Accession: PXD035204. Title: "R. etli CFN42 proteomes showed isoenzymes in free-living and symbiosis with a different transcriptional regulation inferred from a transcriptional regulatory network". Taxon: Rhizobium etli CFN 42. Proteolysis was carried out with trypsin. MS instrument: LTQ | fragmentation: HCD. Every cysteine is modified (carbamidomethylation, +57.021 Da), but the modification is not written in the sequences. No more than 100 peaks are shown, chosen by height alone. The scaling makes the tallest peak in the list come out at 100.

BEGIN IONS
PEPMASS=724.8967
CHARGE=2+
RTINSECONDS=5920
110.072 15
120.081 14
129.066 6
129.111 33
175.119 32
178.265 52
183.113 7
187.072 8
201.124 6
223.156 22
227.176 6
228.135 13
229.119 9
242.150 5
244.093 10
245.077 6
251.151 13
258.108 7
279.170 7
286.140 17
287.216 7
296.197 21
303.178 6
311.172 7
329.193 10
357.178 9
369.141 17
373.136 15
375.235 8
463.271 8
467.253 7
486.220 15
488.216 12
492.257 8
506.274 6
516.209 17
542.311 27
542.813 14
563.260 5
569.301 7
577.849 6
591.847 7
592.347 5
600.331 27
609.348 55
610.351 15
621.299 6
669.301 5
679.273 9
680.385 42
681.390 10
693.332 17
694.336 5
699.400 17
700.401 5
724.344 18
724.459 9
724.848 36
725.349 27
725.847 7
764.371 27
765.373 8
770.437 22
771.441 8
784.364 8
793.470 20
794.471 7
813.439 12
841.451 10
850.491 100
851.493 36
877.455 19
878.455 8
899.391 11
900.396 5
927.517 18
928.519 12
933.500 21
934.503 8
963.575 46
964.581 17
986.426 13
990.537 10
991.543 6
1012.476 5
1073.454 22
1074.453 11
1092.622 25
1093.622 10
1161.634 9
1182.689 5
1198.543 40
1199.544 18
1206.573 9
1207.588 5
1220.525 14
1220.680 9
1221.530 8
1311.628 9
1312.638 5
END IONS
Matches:
1. LDGAELGLAPHSLR - almost certain, 99%
Modified residues: none
Chemical formula: C63H105N19O20
Calculated mass: 1447.7783 Da
Precursor error: +0.4 ppm
Matched intensity: 36%
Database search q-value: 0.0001
Organism: Rhizobium etli
Order taken from the database: L1-D2, P10-H11, S12-L13
Fragment matches: 175.119 [y1 +R]; 375.235 [y3 +SL]; 609.348 [y5 +PH]; 680.385 [y6 +A]; 793.470 [y7 +L]; 850.491 [y8 +G]; 963.575 [y9 +L]; 1092.622 [y10 +E]; 1220.680 [y12 +GA]; 229.119 [b2 +LD]; 286.140 [b3 +G]; 357.178 [b4 +A]; 486.220 [b5 +E]; 201.124 [a2]; 242.150 [internal GLA]; 244.093 [internal DGA]; 258.108 [internal GAE]; 373.136 [internal DGAE]; 110.072 [immonium H]; 610.351 [y5 M+1]; 681.390 [y6 M+1]; 794.471 [y7 M+1]; 851.493 [y8 M+1]; 964.581 [y9 M+1]; 1093.622 [y10 M+1]